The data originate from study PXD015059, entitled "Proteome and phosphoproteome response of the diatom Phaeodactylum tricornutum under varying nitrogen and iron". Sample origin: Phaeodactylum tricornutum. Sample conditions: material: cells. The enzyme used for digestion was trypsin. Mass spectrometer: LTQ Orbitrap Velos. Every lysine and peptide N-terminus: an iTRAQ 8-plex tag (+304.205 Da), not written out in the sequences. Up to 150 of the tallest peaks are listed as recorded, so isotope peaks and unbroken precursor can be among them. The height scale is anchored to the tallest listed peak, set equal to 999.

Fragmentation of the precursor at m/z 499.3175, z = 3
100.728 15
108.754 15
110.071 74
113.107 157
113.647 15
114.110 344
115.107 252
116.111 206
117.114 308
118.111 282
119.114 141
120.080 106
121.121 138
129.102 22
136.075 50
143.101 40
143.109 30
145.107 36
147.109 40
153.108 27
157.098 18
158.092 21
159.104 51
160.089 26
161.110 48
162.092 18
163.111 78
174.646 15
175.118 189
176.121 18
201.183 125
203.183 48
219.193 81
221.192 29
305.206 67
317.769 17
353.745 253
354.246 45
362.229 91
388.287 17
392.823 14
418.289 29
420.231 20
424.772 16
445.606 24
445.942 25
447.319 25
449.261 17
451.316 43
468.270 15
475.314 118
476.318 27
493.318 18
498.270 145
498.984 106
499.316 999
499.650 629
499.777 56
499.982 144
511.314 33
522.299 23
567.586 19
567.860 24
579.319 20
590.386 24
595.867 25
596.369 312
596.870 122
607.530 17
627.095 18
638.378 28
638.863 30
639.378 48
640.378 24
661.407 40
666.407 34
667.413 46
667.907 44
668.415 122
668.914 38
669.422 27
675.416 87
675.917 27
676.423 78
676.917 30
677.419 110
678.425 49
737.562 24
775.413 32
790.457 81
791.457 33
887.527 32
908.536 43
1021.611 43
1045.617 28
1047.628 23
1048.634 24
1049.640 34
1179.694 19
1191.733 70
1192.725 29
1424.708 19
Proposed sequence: GIISDVKR (0.98)
PTMs: only the fixed ones
Chemical formula: C52[13C]14H118N18[15N]2O18
Backbone bonds with an ion: 6 of 7
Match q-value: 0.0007
Fragment annotation: 175.12 = y1 +R, 353.75 = y3 2+ +VK, 908.54 = y5 +SD, 1021.61 = y6 +I, 511.31 = y6 2+, 567.86 = y7 2+ +I, 362.23 = b1 +G, 475.31 = b2 +I, 675.42 = b4 +IS, 790.46 = b5 +D, 661.41 = b7 2+ +VK, 158.09 = y1-NH3, 590.39 = y2-NH3, 447.32 = a2, 493.32 = parent-H2O 3+, 499.32 = parent 3+, 113.11 = reporter ion, 114.11 = reporter ion, 115.11 = reporter ion, 116.11 = reporter ion, 117.11 = reporter ion, 118.11 = reporter ion, 119.11 = reporter ion, 121.12 = reporter ion, 176.12 = y1 13C, 354.25 = y3 2+ 13C, 476.32 = b2 13C, 499.65 = parent 3+ 13C, 499.98 = parent 3+ 13C2, 676.42 = b4 13C, 791.46 = b5 13C